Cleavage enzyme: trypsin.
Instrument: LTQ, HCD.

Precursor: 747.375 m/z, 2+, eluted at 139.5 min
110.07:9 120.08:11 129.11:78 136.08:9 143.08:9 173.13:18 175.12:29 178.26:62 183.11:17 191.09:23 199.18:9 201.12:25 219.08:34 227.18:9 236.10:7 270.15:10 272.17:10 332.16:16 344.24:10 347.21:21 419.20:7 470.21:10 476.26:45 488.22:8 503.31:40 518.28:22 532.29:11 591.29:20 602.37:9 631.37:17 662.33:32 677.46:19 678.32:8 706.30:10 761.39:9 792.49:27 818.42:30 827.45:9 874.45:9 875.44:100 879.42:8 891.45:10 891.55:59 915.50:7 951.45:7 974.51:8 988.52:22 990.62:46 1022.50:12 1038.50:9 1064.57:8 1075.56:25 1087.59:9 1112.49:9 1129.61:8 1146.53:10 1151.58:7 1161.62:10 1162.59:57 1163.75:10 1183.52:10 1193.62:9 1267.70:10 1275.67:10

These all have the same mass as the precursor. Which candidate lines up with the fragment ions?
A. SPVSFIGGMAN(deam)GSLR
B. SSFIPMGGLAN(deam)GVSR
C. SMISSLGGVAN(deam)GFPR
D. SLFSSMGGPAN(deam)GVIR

Candidate C: SMISSLGGVAN(deam)GFPR.

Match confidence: very strong
Peak assignments: 120.08 -> immonium F, 175.12 -> y1+, 191.09 -> a2+, 219.08 -> b2+, 272.17 -> y2+, 332.16 -> b3+, 419.20 -> b4+, 476.26 -> y4+, 488.22 -> b5-H2O+, 591.29 -> y5+, 662.33 -> y6+, 761.39 -> y7+, 818.42 -> y8+, 875.44 -> y9+, 988.52 -> y10+, 1075.56 -> y11+, 1162.59 -> y12+, 1275.67 -> y13+